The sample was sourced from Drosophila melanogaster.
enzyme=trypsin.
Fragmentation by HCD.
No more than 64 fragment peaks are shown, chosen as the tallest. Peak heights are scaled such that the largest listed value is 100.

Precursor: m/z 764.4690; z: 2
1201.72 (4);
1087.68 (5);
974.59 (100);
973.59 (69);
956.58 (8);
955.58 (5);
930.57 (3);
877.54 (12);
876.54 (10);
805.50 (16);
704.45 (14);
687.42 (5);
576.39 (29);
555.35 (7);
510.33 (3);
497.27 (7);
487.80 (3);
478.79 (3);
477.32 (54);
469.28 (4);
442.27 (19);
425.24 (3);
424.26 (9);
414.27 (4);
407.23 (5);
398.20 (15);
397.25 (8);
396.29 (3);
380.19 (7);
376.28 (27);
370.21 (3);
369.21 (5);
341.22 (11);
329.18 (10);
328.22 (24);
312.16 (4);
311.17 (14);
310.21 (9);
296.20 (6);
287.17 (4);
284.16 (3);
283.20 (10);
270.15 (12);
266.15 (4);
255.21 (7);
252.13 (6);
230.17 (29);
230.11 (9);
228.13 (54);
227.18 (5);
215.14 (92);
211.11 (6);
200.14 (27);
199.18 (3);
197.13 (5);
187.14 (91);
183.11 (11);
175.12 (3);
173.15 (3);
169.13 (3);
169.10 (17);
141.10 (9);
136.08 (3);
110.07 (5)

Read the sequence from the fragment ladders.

Converting the precursor at m/z 764.4690 (2+) to neutral mass gives 1526.923 Da.

Take water plus a proton (19.018) as the start and read the y series from the C-terminus:
y1 376.28: +357.26 = K(+229.16)
y2 477.32: +101.04 = T
y3 576.39: +99.07 = V
y4 704.45: +128.06 = Q
y5 805.50: +101.05 = T
y6 876.54: +71.04 = A
y7 973.59: +97.05 = P
Step from the final y ion to the whole peptide (MH+): 554.34 = an unassigned stretch

Reading from the N-terminal end, the b series starts at a proton (1.007):
b2 215.14: +214.13 = perhaps L/I + T (order unknown)
b3 328.22: +113.08 = L/I
b4 442.27: +114.05 = N
b5 555.35: +113.08 = L/I

That gives {214.13}LNLPATQVTK[+229.1629]; these steps do not settle the rest. Any L could be I.

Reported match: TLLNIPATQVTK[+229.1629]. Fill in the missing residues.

TL weighs 214.132, for the gap of 214.13.
Its calculated mass is 1526.923 Da, and the precursor gives 1526.923.

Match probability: 0.99
Assignments:
141.10: PA-CO internal
169.10: PA internal
187.14: a2
197.13: b2-H2O
199.18: LL-CO internal
200.14: LN-CO internal
215.14: b2
227.18: LL internal
228.13: LN internal
230.11: TQ internal
230.17: intact tag
252.13: PAT-H2O internal
270.15: PAT internal
310.21: b3-H2O
311.17: TQV-H2O internal
328.22: b3
329.18: TQV internal
341.22: LLN internal
376.28: y1
398.20: PATQ internal
414.27: a4
424.26: b4-H2O
425.24: b4-NH3
442.27: b4
477.32: y2
497.27: PATQV internal
555.35: b5
576.39: y3
687.42: y4-NH3
704.45: y4
805.50: y5
876.54: y6
955.58: y7-H2O
973.59: y7